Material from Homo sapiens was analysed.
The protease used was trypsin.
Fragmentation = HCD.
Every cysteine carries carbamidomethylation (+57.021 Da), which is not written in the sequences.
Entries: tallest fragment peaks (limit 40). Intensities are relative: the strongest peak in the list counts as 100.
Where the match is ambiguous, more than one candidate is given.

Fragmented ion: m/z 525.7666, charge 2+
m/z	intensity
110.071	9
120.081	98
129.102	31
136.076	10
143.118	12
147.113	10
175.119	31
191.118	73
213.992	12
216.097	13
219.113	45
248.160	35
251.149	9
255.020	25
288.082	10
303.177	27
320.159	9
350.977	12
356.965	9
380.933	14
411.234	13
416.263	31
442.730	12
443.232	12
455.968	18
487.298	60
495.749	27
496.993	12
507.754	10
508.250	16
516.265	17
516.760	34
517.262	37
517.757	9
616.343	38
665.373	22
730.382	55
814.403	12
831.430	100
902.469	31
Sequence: FATNEAIQR isolated at M+1 (confidence 90%)
Chemical formula: C45H72N14O15; Calculated monoisotopic mass: 1048.5302 Da; Explained intensity: 69%; Bonds covered: 8 of 8; Stretches of unproven order: none
Interpreted peaks:
ion	m/z
y1	175.119
y2	303.177
y3	416.263
y4	487.298
y5	616.343
y6	730.382
y7	831.430
y8	902.469
b2	219.113
b3	320.159
y7-NH3	814.403
y8-H2O^2	442.730
a2	191.118
precursor-H2O^2	516.265
precursor-NH3^2	516.760
internal-TN	216.097
imm. F	120.081
y8-H2O^2 M+1	443.232
precursor-NH3^2 M+1	517.262